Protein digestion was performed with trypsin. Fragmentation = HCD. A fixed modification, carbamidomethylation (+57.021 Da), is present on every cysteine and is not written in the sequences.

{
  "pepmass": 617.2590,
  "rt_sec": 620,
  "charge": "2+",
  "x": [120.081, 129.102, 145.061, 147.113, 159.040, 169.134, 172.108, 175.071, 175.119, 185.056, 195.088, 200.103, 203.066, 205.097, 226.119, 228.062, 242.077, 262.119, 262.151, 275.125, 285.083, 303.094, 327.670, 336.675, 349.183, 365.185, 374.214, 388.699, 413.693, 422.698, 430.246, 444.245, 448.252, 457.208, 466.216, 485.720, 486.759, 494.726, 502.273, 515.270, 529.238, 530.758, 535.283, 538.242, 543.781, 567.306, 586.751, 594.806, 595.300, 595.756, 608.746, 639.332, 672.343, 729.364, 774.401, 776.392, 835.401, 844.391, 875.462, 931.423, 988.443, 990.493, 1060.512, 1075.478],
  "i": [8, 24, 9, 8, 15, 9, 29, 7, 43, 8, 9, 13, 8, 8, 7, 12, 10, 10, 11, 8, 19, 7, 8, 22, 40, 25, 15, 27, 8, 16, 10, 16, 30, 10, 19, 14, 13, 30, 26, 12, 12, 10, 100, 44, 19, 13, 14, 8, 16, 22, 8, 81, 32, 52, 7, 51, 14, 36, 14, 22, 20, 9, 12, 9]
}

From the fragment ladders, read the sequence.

The precursor ion at m/z 617.2590 carries charge 2+, so its neutral mass is 1232.503 Da.

y ladder (C-terminus first), start = water + proton (19.018):
y1 175.119: +156.101 = R
y2 262.151: +87.032 = S
y3 349.183: +87.032 = S
y4 448.252: +99.069 = V
y5 535.283: +87.031 = S
y6 672.343: +137.060 = H
y7 729.364: +57.021 = G
y8 844.391: +115.027 = D
y9 931.423: +87.032 = S
y10 988.443: +57.020 = G
y11 1075.478: +87.035 = S
From: last y ion; to: whole peptide (MH+); difference: 158.03 = D with the terminal +43.01

b-ion ladder, read starting at the N-terminus, from a single proton (1.007):
b1 159.040: +158.033 = D with the terminal +43.01
b3 303.094: +144.054 = tentatively G + S, order unknown

Calculated mass 1232.502 Da; matched peptide (+43.01)-DSGSDGHSVSSR.

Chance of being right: 0.99
Explained peaks: 175.119 = y1; 262.151 = y2; 349.183 = y3; 448.252 = y4; 535.283 = y5; 672.343 = y6; 336.675 = y6 2+; 729.364 = y7; 365.185 = y7 2+; 844.391 = y8; 422.698 = y8 2+; 931.423 = y9; 466.216 = y9 2+; 988.443 = y10; 494.726 = y10 2+; 1075.478 = y11; 538.242 = y11 2+; 159.040 = b1; 303.094 = b3; 327.670 = y6-H2O 2+; 413.693 = y8-H2O 2+; 457.208 = y9-H2O 2+; 485.720 = y10-H2O 2+; 529.238 = y11-H2O 2+; 228.062 = b2-H2O; 285.083 = b3-H2O; 608.746 = parent-NH3 2+; 145.061 = internal SG; 175.071 = internal SS; 185.056 = internal SD-H2O; 195.088 = internal GH; 203.066 = internal SD
Likely also present: FGGPVHHQAQR (2+), giving 205.097 = b2; 262.119 = b3; 374.214 = y3; 502.273 = y4; 595.300 = b6; 639.332 = y5; 776.392 = y6; 875.462 = y7